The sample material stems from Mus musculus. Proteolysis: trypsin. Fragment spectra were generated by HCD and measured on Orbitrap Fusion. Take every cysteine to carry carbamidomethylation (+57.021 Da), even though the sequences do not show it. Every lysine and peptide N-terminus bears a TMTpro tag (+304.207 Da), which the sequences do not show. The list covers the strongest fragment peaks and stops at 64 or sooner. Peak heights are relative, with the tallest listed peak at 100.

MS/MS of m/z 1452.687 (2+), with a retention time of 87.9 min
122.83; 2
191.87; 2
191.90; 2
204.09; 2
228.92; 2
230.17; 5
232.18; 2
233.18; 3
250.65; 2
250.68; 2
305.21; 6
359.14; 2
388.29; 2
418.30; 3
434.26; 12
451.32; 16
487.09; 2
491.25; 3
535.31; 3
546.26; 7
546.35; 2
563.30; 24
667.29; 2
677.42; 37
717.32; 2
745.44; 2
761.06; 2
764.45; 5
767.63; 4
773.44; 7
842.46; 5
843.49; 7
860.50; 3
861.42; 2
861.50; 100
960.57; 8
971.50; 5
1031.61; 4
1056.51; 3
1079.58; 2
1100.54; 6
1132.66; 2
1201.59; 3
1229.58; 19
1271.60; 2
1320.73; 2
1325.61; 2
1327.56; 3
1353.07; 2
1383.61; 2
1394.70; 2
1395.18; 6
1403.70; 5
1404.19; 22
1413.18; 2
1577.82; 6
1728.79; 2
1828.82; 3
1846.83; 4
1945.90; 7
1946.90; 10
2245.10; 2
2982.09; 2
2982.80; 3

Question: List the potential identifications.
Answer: EEPLS(ph)EEEPCTSTAVPSPEK (firm)

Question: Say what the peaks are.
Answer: 861.50: y5+, 677.42: y3+, 563.30: b2+, 1229.58: b8-H3PO4+, 451.32: y1+, 434.26: b1+, 1946.90: b15-H3PO4+ M+1, 960.57: y6+, 1945.90: b15-H3PO4+, 773.44: b4+, 843.49: y5-H2O+, 305.21: cleaved tag, 1100.54: b7-H3PO4+, 1577.82: y12+, 842.46: b5-H3PO4+, 971.50: b6-H3PO4+, 764.45: y4+, 1403.70: p-H3PO4++, 1031.61: y7+, 1846.83: b14-H3PO4+, 1327.56: b8+, 535.31: a2+, 1132.66: y8+, 745.44: a4+, 359.14: int. PCT, 1320.73: y10+

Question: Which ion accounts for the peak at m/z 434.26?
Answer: mz=434.26; ion=b1+; description=the first residue (E), charge 1+

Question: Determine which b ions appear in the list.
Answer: b1, b2, b4 and b8.